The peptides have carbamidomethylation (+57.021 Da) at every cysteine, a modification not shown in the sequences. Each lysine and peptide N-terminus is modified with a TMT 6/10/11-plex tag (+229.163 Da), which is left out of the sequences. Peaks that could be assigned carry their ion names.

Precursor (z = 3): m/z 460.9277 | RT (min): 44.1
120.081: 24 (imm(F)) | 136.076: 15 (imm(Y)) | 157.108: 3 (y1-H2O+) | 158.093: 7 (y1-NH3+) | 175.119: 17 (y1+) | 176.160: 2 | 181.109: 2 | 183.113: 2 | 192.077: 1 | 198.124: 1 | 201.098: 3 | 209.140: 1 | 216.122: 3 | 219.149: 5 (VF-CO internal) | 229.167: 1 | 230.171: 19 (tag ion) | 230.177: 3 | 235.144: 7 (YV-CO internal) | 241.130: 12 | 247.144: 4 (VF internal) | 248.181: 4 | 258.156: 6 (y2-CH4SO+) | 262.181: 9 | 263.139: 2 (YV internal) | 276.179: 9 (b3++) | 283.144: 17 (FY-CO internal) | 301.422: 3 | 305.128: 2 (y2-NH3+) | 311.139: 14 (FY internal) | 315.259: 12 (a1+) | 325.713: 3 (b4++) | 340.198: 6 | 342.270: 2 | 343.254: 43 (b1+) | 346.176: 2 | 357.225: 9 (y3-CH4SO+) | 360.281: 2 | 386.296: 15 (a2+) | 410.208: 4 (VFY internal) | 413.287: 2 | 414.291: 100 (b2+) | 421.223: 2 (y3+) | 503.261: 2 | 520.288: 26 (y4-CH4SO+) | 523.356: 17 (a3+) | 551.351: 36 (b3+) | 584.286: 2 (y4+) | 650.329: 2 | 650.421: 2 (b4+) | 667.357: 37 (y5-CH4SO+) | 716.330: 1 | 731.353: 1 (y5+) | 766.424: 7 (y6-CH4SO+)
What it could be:
1. LAHVFYVM(+15.99)R: 0.99
Modified residues: oxidation on M8
Molecular formula: C62[13C]4H102N15[15N]O14S
Monoisotopic mass: 1379.7587 Da
Mass error: +1.9 ppm
Explained intensity: 88%
Bonds covered: 7 of 8
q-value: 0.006
Stretches of unproven order: V7-M8

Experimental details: Sample species: Mus musculus. Sample details: run type: fraction series; material: hippocampus; time: 12 months of age; extract: RIPA-insoluble fraction (8 M urea, 2% SDS); tmt mix: wild type and N40K transgenic; fraction: 36. The enzyme used for digestion was trypsin. These are HCD spectra acquired on Q Exactive HF.